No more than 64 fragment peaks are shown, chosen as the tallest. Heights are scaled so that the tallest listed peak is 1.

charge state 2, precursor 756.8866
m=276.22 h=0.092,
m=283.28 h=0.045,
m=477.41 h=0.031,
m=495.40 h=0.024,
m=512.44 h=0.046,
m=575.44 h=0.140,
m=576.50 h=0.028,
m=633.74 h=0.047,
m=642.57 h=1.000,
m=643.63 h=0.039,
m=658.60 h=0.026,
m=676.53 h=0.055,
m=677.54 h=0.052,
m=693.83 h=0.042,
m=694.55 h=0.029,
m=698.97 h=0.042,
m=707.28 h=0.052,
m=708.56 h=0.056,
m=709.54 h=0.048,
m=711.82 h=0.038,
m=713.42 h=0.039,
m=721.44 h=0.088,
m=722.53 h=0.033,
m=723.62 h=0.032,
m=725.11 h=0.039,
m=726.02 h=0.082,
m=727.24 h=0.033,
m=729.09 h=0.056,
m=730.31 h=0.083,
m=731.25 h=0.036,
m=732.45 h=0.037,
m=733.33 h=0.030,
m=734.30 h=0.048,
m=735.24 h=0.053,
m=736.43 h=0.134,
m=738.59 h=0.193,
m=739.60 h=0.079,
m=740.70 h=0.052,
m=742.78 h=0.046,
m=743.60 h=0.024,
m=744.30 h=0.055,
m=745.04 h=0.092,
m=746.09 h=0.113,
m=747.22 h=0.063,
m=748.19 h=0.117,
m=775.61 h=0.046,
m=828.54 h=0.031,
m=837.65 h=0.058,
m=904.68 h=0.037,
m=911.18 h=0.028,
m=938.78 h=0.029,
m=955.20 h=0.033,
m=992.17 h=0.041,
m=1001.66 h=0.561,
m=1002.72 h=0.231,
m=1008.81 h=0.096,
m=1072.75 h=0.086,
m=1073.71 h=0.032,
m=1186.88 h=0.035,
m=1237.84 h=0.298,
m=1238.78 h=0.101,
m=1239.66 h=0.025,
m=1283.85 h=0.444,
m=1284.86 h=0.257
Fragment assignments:
* 276.22 = y2
* 575.44 = y5
* 676.53 = y6
* 775.61 = y7
* 904.68 = y8
* 1001.66 = y9
* 1072.75 = y10
* 1186.88 = y11
* 1283.85 = y12
* 642.57 = y12^2
* 512.44 = b5
* 738.59 = b7
* 837.65 = b8
* 938.78 = b9
* 1237.84 = b12
* 495.40 = b5-NH3
* 721.44 = b7-NH3
* 748.19 = prec-H2O^2
* 576.50 = y5 isotope
* 722.53 = b7-NH3 isotope
* 739.60 = b7 isotope
* 1002.72 = y9 isotope
* 1073.71 = y10 isotope
* 1238.78 = b12 isotope
* 1284.86 = y12 isotope
What it could be:
* TKPNAPEVTPSDTR 99%
Modifications: none | Molecular formula: C63H105N19O24 | Intensity explained: 68% | Bonds covered: 9 of 13 | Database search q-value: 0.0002 | Order not fixed by the main ion series: T1-K2, P10-D12, T13-R14

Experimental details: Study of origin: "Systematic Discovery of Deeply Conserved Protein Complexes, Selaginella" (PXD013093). Sample origin: Selaginella moellendorffii. Recorded for this sample: run type: fraction series; material: green tissue; extract: native protein extract, size exclusion chromatography; fraction: SEC fraction 05. The digest was prepared with trypsin. Run on Orbitrap Fusion Lumos. Expect fragment mass errors of up to 0.5 m/z.